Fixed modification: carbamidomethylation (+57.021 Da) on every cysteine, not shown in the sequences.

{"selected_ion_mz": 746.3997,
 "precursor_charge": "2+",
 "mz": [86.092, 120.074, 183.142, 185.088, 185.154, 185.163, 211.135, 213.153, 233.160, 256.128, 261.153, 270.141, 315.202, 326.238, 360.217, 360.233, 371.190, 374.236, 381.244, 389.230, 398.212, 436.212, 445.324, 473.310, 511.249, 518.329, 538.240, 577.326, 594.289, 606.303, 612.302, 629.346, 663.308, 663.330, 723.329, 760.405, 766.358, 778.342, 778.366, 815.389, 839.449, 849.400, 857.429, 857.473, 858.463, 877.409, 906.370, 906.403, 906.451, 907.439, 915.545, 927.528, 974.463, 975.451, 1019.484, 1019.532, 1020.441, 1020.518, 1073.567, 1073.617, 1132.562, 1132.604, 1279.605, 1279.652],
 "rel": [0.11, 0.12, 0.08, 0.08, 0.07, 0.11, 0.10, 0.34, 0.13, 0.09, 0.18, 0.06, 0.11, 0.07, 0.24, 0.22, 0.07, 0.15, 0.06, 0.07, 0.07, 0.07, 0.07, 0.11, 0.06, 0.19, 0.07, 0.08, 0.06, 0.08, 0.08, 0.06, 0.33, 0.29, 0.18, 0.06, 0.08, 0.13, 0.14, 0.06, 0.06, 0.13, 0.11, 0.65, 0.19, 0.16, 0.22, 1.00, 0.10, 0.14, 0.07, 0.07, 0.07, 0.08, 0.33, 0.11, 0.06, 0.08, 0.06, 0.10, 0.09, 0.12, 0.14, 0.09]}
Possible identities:
1. VLFLLGADGGCITR, 99%
Modifications: only the fixed ones
Bonds covered: 8 of 13
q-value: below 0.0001
Protein's organism: Homo sapiens
Order not shown by the fragments: V1-L2, G10-R14
Peak identities: 185.163 = a_2 | 360.233 = b_3 | 473.310 = b_4 | 606.303 = y_5 | 663.330 = y_6 | 778.342 = y_7 | 849.400 = y_8 | 906.403 = y_9 | 1019.484 = y_10 | 1132.562 = y_11 | 1279.652 = y_12

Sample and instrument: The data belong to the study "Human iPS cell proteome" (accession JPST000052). This sample is of Homo sapiens origin. The sample: strain: 201B7 (induced pluripotent stem cell line); material: cells. Digestion protease: trypsin. Acquired on TripleTOF 5600.